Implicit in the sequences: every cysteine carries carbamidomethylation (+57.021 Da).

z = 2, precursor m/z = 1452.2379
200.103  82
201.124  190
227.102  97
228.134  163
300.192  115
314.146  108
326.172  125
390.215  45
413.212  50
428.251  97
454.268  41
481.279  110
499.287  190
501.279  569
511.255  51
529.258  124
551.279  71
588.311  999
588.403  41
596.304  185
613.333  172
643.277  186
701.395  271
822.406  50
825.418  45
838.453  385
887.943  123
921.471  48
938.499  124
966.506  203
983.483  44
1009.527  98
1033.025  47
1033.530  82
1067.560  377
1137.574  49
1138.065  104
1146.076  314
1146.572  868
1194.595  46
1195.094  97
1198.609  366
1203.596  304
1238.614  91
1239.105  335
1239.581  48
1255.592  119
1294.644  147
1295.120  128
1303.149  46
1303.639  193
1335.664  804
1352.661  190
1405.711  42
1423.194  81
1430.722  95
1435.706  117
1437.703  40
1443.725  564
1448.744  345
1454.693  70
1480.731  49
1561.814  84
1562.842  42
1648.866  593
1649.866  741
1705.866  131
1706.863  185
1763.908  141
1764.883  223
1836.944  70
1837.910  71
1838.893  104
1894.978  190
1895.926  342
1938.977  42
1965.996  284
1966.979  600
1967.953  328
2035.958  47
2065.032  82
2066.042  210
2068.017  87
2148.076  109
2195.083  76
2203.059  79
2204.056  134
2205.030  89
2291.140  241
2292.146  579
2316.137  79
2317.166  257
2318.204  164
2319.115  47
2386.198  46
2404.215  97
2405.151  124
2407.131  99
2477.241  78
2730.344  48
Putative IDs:
1. SLVQANPEVAMDSIIHMTQHISPTQR: firm, 99%
Mods: none | Formula: C123H203N37O40S2 | Error: +6.3 ppm | Matched intensity: 65% | Cleavages seen: 20 of 25 | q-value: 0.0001 | Measured neutral mass: 2902.461 Da
Marked peaks: 200.103 [internal-QA], 201.124 [b2], 227.102 [internal-PE], 228.134 [internal-VQ], 300.192 [b3], 314.146 [internal-QAN], 326.172 [internal-PEV], 413.212 [internal-VQAN], 428.251 [b4], 481.279 [b5-H2O], 499.287 [b5], 501.279 [y4], 588.311 [y5], 596.304 [b6-NH3], 613.333 [b6], 643.277 [internal-PEVAMD], 701.395 [y6], 822.406 [b8-NH3], 838.453 [y7], 921.471 [b9-NH3], 938.499 [b9], 966.506 [y8], 983.483 [y17^2], 1009.527 [b10], 1033.025 [y18^2], 1033.530 [y18^2 M+1], 1067.560 [y9], 1137.574 [y20-NH3^2], 1146.076 [y20^2], 1194.595 [y21-NH3^2], 1195.094 [y21-NH3^2 M+1], 1198.609 [y10], 1238.614 [y22^2], 1255.592 [b12], 1335.664 [y11], 1430.722 [y12-H2O], 1437.703 [b14-H2O], 1443.725 [precursor-NH3^2], 1448.744 [y12], 1561.814 [y13], 1648.866 [y14], 1649.866 [y14 M+1], 1705.866 [b16], 1706.863 [b16 M+1], 1763.908 [y15], 1965.996 [y17], 2065.032 [y18], 2066.042 [b19], 2203.059 [b20], 2204.056 [b20 M+1], 2291.140 [y20], 2292.146 [y20 M+1], 2316.137 [b21], 2386.198 [b22-NH3], 2405.151 [y21]

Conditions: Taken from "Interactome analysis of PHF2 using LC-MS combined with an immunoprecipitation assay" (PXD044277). organism=Homo sapiens. Experimental condition: strain: HepG2; material: cells; genotype: overexpression of Flag/SBP-tagged PHF2; extract: streptavidin affinity pull-down; treatment: bait: Flag/SBP-PHF2. Digestion: trypsin. Precursors were fragmented using HCD; instrument: Q Exactive.